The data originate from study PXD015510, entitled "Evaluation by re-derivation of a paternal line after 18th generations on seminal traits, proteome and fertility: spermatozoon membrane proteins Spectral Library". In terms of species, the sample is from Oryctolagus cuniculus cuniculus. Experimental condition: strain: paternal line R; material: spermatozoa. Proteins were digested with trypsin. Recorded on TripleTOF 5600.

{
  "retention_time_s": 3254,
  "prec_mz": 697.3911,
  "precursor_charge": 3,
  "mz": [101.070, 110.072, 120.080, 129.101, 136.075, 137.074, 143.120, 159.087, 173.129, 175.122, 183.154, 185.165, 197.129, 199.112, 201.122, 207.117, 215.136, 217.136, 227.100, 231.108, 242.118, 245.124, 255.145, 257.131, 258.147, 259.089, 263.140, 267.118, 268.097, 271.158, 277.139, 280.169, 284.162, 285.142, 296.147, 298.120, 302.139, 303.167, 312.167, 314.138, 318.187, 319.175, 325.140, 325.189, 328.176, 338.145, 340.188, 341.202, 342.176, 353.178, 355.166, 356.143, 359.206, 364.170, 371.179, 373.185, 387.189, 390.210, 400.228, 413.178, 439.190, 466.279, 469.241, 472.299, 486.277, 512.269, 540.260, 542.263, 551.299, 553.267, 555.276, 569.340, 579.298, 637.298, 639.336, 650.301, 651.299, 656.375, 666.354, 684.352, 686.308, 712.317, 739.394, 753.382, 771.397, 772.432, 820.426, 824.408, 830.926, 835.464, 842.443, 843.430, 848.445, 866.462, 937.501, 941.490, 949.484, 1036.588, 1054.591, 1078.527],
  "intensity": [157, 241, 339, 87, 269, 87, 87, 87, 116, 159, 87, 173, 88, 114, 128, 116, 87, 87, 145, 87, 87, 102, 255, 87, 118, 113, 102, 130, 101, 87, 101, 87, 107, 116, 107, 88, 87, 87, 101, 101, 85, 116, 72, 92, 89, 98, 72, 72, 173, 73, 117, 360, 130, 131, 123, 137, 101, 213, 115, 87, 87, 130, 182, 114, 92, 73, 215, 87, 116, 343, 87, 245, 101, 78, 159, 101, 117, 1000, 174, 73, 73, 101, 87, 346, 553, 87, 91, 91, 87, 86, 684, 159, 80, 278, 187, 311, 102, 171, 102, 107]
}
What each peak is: y1 (175.12), y3 (359.21), y5 (569.34), y6 (656.38), y7 (771.40), y8 (842.44), y9 (941.49), y10 (1054.59), b7 (753.38), b8 (866.46), b9 (937.50), y2-NH3 (255.15), y3-NH3 (342.18), y6-NH3 (639.34), y10-H2O (1036.59), b8-H2O (848.45), a2 (143.12), internal VQP (325.19), immonium Q (101.07)
Possible sequences:
  LGVQPEELAVLVADSPISPR (high, 99%)
PTMs: none
Error: +4.6 ppm
Bond coverage: 11 of 19
Protein: Uncharacterized protein (LOC100359206, G1U4K9)
Observed mass: 2089.151 Da
Order not shown by the fragments: L1-E7, P16-I17, S18-P19